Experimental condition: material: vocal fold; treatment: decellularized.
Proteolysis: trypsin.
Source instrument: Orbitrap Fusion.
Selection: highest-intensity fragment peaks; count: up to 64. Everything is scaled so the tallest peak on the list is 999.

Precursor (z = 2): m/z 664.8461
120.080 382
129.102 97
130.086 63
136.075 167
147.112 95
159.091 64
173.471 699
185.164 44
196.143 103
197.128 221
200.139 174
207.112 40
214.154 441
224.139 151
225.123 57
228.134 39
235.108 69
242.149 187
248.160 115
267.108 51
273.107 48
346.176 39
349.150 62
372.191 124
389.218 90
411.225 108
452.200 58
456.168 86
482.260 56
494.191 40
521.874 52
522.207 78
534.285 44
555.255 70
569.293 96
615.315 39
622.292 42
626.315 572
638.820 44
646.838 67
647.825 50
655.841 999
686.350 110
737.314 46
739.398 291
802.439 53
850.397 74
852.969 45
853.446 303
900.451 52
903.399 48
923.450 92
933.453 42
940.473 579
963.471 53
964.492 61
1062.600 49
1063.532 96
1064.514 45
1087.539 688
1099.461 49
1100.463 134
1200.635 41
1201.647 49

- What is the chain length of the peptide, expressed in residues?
  Residue count: 12.

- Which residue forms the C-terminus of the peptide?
  Lysine, symbol K.

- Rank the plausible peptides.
  QLFSNLGSAYTK
Posterior probability: 0.99

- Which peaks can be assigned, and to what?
  m/z 120.080: imm F
m/z 129.102: y1-18
m/z 130.086: y1-17
m/z 136.075: imm Y
m/z 147.112: y1
m/z 200.139: internal NL-28
m/z 207.112: internal FS-28
m/z 214.154: a2
m/z 224.139: b2-18
m/z 225.123: b2-17
m/z 228.134: internal NL
m/z 235.108: internal FS
m/z 242.149: b2
m/z 248.160: y2
m/z 349.150: internal FSN
m/z 372.191: b3-17
m/z 389.218: b3
m/z 411.225: y3
m/z 482.260: y4
m/z 569.293: y5
m/z 626.315: y6
m/z 655.841: precursor-18^2
m/z 686.350: b6-17
m/z 739.398: y7
m/z 853.446: y8
m/z 900.451: b9-18
m/z 923.450: y9-17
m/z 940.473: y9
m/z 1087.539: y10
m/z 1200.635: y11
m/z 1201.647: y11+i

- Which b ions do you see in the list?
  b2 and b3.

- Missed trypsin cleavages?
  It has none.